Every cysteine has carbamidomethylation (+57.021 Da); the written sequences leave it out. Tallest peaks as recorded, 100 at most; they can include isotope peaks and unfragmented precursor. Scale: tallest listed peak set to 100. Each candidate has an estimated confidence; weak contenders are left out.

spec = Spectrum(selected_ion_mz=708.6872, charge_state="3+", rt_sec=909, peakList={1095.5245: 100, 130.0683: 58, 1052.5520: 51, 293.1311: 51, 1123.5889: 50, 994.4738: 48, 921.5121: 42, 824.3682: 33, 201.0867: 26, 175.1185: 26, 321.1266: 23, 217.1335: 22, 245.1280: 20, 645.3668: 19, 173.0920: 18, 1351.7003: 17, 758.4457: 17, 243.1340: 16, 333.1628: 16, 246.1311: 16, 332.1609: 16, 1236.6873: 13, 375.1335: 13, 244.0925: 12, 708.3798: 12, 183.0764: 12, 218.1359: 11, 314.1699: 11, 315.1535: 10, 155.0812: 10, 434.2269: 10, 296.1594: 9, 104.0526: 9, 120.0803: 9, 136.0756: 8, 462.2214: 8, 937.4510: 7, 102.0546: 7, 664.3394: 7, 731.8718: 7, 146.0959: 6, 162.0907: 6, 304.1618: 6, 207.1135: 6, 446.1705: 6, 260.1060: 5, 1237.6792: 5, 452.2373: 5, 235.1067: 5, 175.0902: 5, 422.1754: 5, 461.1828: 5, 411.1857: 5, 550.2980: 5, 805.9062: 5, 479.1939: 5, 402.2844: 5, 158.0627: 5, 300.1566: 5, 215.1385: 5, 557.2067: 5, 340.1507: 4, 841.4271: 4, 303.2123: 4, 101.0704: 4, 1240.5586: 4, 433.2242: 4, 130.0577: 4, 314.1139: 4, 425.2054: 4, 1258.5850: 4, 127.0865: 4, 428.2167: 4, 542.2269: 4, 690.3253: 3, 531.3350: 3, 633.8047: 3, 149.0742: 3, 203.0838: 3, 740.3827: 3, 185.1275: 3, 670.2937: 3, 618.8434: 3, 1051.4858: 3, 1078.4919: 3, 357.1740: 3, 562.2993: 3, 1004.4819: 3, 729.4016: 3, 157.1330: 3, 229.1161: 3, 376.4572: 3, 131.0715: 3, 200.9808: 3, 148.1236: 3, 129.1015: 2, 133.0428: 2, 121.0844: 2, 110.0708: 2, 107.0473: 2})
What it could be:
- EALEAMQDLAMYINEVKR - 0.99
Modifications: none
Formula: C91H150N24O30S2
Share of listed intensity explained: 37%
Bonds covered: 15 of 17
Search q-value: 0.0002
Residues the ladder does not order: E1-A2, N14-E15
Fragment matches:
m/z 175.1185: y1
m/z 303.2123: y2
m/z 402.2844: y3
m/z 645.3668: y5
m/z 758.4457: y6
m/z 921.5121: y7
m/z 1052.5520: y8
m/z 1123.5889: y9
m/z 562.2993: y9²⁺
m/z 1236.6873: y10
m/z 618.8434: y10²⁺
m/z 1351.7003: y11
m/z 740.3827: y12²⁺
m/z 805.9062: y13²⁺
m/z 841.4271: y14²⁺
m/z 201.0867: b2
m/z 314.1699: b3
m/z 731.8718: y12-NH3²⁺
m/z 183.0764: b2-H2O
m/z 296.1594: b3-H2O
m/z 425.2054: b4-H2O
m/z 102.0546: a1
m/z 173.0920: a2
m/z 300.1566: internal DLA
m/z 357.1740: internal QDL
m/z 375.1335: internal MQD
m/z 446.1705: internal AMQD
m/z 101.0704: imm(Q)
m/z 104.0526: imm(M)
m/z 136.0756: imm(Y)

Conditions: Conditions of this sample: material: cells. The digestion used trypsin. MS/MS acquired on Orbitrap Fusion Lumos.